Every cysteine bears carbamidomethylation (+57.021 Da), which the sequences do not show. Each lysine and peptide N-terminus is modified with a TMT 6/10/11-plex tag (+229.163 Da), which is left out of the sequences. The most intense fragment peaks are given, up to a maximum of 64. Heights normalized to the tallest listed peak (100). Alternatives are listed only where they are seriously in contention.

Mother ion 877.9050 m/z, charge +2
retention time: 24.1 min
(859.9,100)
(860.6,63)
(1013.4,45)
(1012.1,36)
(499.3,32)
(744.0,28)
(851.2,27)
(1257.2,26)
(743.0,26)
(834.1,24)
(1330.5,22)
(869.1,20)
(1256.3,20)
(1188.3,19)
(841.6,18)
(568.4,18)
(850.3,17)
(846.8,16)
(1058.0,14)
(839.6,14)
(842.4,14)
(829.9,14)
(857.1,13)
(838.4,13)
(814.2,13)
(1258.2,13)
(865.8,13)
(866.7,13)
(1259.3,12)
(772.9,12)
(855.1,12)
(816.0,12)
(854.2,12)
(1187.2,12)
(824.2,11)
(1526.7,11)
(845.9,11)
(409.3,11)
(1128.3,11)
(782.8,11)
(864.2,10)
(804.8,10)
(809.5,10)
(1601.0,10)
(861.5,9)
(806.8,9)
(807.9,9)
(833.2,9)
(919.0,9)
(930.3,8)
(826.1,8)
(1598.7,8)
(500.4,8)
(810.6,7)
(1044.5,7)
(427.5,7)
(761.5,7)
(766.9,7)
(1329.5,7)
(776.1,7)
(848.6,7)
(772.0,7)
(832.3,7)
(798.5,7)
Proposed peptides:
1) GPDEDGEEEAAPGPR [almost certain, 99%]
Mods: only the fixed ones; Mass error: -0.2 ppm; Intensity explained: 15%; Taxon: Homo sapiens; Observed mass: 1753.795 Da
Annotated peaks: 499.3 -> b3 | 500.4 -> b3 isotope | 743.0 -> b5 | 772.0 -> a6 | 826.1 -> y8 | 1012.1 -> y10 | 1187.2 -> b9 | 1256.3 -> y12 | 1329.5 -> b11

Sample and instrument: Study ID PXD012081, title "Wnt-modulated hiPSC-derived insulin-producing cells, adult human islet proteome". The material is from Homo sapiens. The sample was digested using trypsin. Spectra were recorded on Orbitrap Fusion using CID fragmentation. Fragment tolerance: 0.5 m/z.